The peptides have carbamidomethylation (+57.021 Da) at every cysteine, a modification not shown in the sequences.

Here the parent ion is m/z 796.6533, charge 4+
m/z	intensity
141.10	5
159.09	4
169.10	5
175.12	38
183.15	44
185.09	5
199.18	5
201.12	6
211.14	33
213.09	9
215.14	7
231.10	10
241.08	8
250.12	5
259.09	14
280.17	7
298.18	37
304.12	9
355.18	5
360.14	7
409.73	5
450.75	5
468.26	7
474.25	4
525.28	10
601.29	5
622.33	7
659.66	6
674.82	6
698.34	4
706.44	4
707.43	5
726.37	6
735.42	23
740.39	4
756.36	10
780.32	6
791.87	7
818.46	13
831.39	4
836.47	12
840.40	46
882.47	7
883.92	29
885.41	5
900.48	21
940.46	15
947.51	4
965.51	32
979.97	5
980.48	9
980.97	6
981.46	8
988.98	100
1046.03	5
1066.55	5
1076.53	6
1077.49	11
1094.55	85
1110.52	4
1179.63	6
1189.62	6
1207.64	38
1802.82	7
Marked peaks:
175.12 → y1
900.48 → y7
450.75 → y7++
601.29 → y10++
674.82 → y11++
756.36 → y12++
791.87 → y13++
840.40 → y14++
883.92 → y15++
940.46 → y16++
988.98 → y17++
659.66 → y17+++
211.14 → b2
468.26 → b4
525.28 → b5
622.33 → b6
735.42 → b7
836.47 → b8
965.51 → b9
1094.55 → b10
1207.64 → b11
882.47 → y7-H2O
831.39 → y14-H2O++
980.48 → y17-NH3++
818.46 → b8-H2O
947.51 → b9-H2O
1076.53 → b10-H2O
1189.62 → b11-H2O
183.15 → a2
141.10 → int(PA-CO)
169.10 → int(PA)
185.09 → int(SP)
201.12 → int(LS)
213.09 → int(TE-H2O)
215.14 → int(LT)
231.10 → int(TE)
241.08 → int(EE-H2O)
259.09 → int(EE)
280.17 → int(PLS-H2O)
298.18 → int(PLS)
355.18 → int(PWA)
360.14 → int(TEE)
159.09 → W immonium
Peptide: LPWAGPLTEELPLSPAYFGEDGIFRHDR
How sure: fairly confident, 85%
Other candidates: PLWAGPLTEELPLSPAYFGEDGIFRHDR (doubtful, 15%)
The order of two neighbouring residues is in doubt.
Formula: C148H215N37O42
Precursor error: +0.5 ppm
Matched intensity: 86%
Bonds covered: 18 of 27
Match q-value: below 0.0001
Measured neutral mass: 3182.584 Da
Residues the ladder does not order: L1-P2, W3-A4, G19-D21, G22-D27

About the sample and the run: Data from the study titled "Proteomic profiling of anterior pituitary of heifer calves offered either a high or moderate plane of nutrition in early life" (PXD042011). Species sampled: Bos taurus. The sample: material: anterior pituitary; time: 21 weeks of age. Proteolytic enzyme: trypsin. The fragmentation method was HCD, and the measurements were made on Q Exactive HF.